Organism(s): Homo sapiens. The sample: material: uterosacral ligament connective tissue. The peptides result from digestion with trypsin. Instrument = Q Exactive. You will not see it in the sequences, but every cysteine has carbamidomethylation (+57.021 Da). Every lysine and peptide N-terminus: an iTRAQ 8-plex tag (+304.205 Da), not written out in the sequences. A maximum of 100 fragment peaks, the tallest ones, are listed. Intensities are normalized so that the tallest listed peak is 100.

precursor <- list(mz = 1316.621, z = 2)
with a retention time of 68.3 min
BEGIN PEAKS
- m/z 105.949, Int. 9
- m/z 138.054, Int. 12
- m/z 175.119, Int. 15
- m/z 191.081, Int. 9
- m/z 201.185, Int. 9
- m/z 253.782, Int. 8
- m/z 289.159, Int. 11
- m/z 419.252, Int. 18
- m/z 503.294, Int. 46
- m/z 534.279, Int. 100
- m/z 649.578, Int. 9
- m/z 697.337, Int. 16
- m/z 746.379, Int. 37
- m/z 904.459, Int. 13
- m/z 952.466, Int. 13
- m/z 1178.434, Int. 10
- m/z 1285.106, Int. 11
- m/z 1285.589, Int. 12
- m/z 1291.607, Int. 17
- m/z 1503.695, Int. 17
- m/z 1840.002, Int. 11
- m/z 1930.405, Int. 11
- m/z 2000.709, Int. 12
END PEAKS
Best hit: NDYATM[Oxidation]LPDSTEIDQDTINR
Confidence in the match: 90%
Competing matches: none found
Modified residues: oxidation on M6
Monoisotopic mass: 2631.2277 Da
Bonds covered: 9 of 19
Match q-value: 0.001
From protein: Collagen alpha-2(VI) chain (COL6A2, P12110)
Observed mass: 2631.227 Da
Residues whose order the peaks leave open: A4-L7, P8-D9, S10-D14, Q15-D16, T17-I18
Explained peaks: 175.119: y1+ +R, 289.159: y2+ +N, 503.294: y4+ +TI, 746.379: y6+ +QD, 1291.607: y11+, 1503.695: y13+ +PD, 419.252: b1+ +N, 534.279: b2+ +D, 697.337: b3+ +Y, 952.466: b6-CH4SO+